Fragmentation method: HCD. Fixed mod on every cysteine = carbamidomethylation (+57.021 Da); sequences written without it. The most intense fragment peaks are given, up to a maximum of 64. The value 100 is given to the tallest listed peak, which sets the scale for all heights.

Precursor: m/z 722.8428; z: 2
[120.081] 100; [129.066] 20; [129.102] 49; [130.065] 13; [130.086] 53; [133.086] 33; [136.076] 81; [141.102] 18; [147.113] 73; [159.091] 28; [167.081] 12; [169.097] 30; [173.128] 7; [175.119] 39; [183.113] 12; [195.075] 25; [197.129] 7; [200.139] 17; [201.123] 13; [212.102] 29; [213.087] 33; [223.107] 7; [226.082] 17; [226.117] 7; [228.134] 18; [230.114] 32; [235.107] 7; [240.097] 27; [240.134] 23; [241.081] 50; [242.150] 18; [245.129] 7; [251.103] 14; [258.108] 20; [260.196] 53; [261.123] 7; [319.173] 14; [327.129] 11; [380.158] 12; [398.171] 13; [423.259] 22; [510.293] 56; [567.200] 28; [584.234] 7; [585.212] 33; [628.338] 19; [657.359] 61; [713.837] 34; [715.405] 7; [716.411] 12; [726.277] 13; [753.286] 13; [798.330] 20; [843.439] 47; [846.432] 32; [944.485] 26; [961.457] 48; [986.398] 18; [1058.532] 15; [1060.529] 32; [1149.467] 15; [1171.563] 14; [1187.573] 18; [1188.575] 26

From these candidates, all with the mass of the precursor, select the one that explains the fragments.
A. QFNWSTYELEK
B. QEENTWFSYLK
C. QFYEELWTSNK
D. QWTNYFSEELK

It's B: QEENTWFSYLK. Matches (b and y ions) = 1 for A, 10 for B, 1 for C and 2 for D.

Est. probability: 99%
Matched peaks: {"147.113": "y1", "260.196": "y2", "423.259": "y3", "510.293": "y4", "657.359": "y5", "843.439": "y6", "944.485": "y7", "1058.532": "y8", "1187.573": "y9", "258.108": "b2", "129.102": "y1-H2O", "130.086": "y1-NH3", "240.097": "b2-H2O", "241.081": "b2-NH3", "584.234": "b5-H2O", "585.212": "b5-NH3", "230.114": "a2", "713.837": "prec-H2O²⁺", "223.107": "int SY-CO", "235.107": "int FS", "251.103": "int SY", "380.158": "int FSY-H2O", "398.171": "int FSY", "120.081": "imm. F", "136.076": "imm. Y", "159.091": "imm. W"}